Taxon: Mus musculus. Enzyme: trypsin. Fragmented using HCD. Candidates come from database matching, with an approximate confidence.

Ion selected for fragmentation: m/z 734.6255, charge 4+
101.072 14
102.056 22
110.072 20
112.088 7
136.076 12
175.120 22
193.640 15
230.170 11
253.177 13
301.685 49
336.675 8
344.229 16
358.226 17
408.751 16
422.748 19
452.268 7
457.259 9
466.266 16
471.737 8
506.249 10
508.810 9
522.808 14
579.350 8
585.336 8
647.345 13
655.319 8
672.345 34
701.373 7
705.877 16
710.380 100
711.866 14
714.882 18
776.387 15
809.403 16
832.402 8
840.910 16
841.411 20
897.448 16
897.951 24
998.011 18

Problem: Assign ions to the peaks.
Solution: 101.072 Imm-Q, 102.056 Imm-E, 110.072 Imm-H, 112.088 Imm-R-NH3, 175.120 y1, 193.640 b1^2, 230.170 intact tag, 301.685 b3-H3PO4^2, 336.675 y6^2, 358.226 b4-H3PO4^2, 422.748 b5-H3PO4^2, 466.266 b6-H3PO4^2, 471.737 b5^2, 506.249 b6-H2O^2, 522.808 b7-H3PO4^2, 579.350 b8-H3PO4^2, 647.345 y11^2, 655.319 y6-NH3, 672.345 y6, 711.866 y12^2, 776.387 y13^2, 809.403 y7, 832.402 y14-NH3^2, 840.910 y14^2, 841.411 y14^2 iso1, 897.448 y15^2, 897.951 y15^2 iso1

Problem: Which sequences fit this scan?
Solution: (+229.16)-RFS(+79.97)IESLLEEETQVRHPSQGQR
Match confidence: very high